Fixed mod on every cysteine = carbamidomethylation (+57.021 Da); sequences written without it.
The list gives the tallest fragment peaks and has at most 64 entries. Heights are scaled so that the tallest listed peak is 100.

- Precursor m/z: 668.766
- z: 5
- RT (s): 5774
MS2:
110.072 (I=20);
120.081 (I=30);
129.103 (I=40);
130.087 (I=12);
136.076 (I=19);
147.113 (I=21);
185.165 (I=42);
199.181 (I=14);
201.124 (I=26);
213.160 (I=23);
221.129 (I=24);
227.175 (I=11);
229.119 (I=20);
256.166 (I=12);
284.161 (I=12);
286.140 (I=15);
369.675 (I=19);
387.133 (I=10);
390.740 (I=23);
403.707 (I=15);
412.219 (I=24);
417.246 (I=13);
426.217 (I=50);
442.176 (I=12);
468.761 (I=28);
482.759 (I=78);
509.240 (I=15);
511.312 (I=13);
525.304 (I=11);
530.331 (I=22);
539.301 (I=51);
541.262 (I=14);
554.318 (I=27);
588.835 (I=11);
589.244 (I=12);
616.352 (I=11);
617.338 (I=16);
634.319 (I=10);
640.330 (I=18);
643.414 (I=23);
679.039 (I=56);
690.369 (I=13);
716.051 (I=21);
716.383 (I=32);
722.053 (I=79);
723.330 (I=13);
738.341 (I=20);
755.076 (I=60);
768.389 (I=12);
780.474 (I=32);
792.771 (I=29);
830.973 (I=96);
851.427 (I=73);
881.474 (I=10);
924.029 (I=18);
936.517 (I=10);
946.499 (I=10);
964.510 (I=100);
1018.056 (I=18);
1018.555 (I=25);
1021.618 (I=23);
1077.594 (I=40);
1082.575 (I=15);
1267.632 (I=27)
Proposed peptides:
1. KLHDEDLLLVEGMSVPKDEAVGALHLIQAAK | strong, 90%
Modified residues: none | Intensity explained: 78% | Bond coverage: 14 of 30 | Source protein: Bifunctional UDP-N-acetylglucosamine 2-epimerase/N-acetylmannosamine kinase (GNE, Q9Y223) | Species: Homo sapiens | Observed mass: 3338.794 Da
Identified fragments:
147.113  y1
417.246  y4
530.331  y5
643.414  y6
780.474  y7
390.740  y7^2+
1021.618  y10
511.312  y10^2+
830.973  y16^2+
554.318  y16^3+
924.029  y18^2+
616.352  y18^3+
1018.056  y20^2+
679.039  y20^3+
1082.575  y21^2+
722.053  y21^3+
755.076  y22^3+
792.771  y23^3+
738.341  b6
369.675  b6^2+
851.427  b7
426.217  b7^2+
964.510  b8
482.759  b8^2+
1077.594  b9
539.301  b9^2+
588.835  b10^2+
129.103  y1-18
130.087  y1-17
201.124  y2-17
946.499  b8-18
936.517  a8
185.165  int LV-28
199.181  int LL-28
213.160  int LV
227.175  int LL
229.119  int DL
284.161  int SVP
286.140  int VEG
541.262  int PKDEA
640.330  int PKDEAV
110.072  immonium H
1018.555  y20^2+ 13C

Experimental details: Sample: Homo sapiens. Sample conditions: material: kidney tissue; method: LC-MS/MS, Q Exactive HF. The digest was prepared with trypsin. Fragmented by HCD.